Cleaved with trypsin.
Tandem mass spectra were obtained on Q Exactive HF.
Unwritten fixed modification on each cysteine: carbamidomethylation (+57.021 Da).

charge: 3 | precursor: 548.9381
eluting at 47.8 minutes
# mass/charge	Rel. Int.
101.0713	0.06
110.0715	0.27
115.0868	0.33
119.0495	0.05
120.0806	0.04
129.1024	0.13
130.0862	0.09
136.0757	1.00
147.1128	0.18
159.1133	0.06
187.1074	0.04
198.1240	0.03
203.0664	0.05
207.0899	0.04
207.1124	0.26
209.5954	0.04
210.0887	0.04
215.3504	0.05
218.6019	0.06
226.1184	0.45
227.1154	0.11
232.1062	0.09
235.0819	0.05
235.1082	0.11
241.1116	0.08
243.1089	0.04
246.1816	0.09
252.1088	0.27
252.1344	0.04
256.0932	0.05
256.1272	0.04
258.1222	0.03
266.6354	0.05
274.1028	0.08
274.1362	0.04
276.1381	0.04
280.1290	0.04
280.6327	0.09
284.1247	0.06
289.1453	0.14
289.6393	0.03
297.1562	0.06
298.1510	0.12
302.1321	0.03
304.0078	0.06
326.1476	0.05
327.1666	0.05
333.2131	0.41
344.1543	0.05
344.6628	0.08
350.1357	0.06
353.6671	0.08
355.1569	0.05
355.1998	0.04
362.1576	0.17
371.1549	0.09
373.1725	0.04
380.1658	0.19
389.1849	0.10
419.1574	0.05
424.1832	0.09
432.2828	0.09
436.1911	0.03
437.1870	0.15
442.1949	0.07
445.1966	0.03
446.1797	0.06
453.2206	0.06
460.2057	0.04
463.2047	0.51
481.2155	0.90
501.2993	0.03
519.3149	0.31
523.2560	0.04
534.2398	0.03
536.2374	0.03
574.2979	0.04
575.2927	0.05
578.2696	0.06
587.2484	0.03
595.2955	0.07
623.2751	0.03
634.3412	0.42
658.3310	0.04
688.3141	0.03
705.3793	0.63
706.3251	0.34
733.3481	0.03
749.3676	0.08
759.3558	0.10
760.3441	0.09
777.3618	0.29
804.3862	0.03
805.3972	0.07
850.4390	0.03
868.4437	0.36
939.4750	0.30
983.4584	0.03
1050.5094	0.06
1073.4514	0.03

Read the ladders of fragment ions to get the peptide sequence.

The 3+ precursor ion, m/z 548.9381, has neutral mass 1643.792 Da.

Starting from water plus a proton (19.018), the y series reads from the C-terminus:
y1 147.1128: +128.0950 = K
y2 246.1816: +99.0688 = V
y3 333.2131: +87.0315 = S
y4 432.2828: +99.0697 = V
y5 519.3149: +87.0321 = S
y6 634.3412: +115.0263 = D
y7 705.3793: +71.0381 = A
y8 868.4437: +163.0644 = Y
y9 939.4750: +71.0313 = A
The whole peptide (MH+) lies 705.32 above the last y ion, matching an unresolved gap

Start at 1.007 (a proton) and follow the b series from the N-terminus:
b2 252.1088: +251.1015 = perhaps H + N (order unknown)
b3 380.1658: +128.0570 = Q
b4 481.2155: +101.0497 = T
b5 578.2696: +97.0541 = P
b6 706.3251: +128.0555 = Q
b7 777.3618: +71.0367 = A

That gives [251.1015 Da]QTPQAYADSVSVK; these steps do not settle the rest.

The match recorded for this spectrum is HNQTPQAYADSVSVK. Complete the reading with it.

- HN: calculated 251.102, observed 251.1015
Total: 1643.790 Da calculated, 1643.792 Da from the precursor.

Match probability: 99%
Assignments:
y1: 147.1128
y2: 246.1816
y3: 333.2131
y4: 432.2828
y5: 519.3149
y6: 634.3412
y7: 705.3793
y8: 868.4437
y9: 939.4750
b2: 252.1088
b3: 380.1658
b4: 481.2155
b4^2: 241.1116
b5: 578.2696
b5^2: 289.6393
b6: 706.3251
b6^2: 353.6671
b7: 777.3618
b7^2: 389.1849
y1-H2O: 129.1024
y1-NH3: 130.0862
y5-H2O: 501.2993
y8-H2O: 850.4390
y10-NH3: 1050.5094
b2-NH3: 235.0819
b3-H2O: 362.1576
b4-H2O: 463.2047
b4-H2O^2: 232.1062
b5-H2O^2: 280.6327
b6-H2O: 688.3141
b6-H2O^2: 344.6628
b7-H2O: 759.3558
b7-NH3: 760.3441
a4: 453.2206
a7: 749.3676
int SV-CO: 159.1133
int SV: 187.1074
int PQ-CO: 198.1240
int DS: 203.0664
int AY-CO: 207.1124
int PQ: 226.1184
int AY: 235.1082
int NQ: 243.1089
int ADS-H2O: 256.0932
int ADS: 274.1028
int DSV-H2O: 284.1247
int PQA: 297.1562
int DSV: 302.1321
int NQT-H2O: 326.1476
int QTP: 327.1666
int NQT: 344.1543
int YAD: 350.1357
int ADSV: 373.1725
immonium Q: 101.0713
immonium H: 110.0715
immonium Y: 136.0757